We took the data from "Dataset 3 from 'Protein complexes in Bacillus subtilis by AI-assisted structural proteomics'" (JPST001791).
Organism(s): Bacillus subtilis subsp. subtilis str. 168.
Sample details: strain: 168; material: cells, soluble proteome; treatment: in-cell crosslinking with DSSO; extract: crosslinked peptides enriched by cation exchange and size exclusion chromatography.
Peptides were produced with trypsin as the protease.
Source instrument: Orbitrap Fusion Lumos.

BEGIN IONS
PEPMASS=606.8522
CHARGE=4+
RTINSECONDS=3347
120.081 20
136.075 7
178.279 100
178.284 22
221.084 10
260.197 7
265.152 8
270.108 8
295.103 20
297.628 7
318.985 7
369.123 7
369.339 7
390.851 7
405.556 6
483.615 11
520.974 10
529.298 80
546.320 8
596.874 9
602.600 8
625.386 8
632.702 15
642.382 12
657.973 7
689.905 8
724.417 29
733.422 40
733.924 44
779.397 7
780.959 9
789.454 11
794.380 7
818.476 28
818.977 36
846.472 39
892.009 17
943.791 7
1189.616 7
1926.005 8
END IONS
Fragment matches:
Imm-F	120.081
y_2	260.197
y_5++	265.152
internal PGD	270.108
y_5	529.298
b_11++	596.874
precursor-NH3++++	602.600
b_12++	625.386
b_18+++	632.702
y_6	642.382
b_13++	689.905
b_14-H2O++	724.417
b_14++	733.422
b_14++ isotope	733.924
b_15-H2O++	780.959
y_7	789.454
b_16++	818.476
b_16++ isotope	818.977
y_8	846.472
b_17++	892.009
Putative IDs:
#1 KIILTRPAVEAGESLGFLPGDLK | 0.90
Modified residues: none; Molecular formula: C111H186N28O32; Monoisotopic mass: 2423.3788 Da; Error: +0.4 ppm; Matched intensity: 62%; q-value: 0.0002; Residues whose order the peaks leave open: K1-A11, P19-D21, L22-K23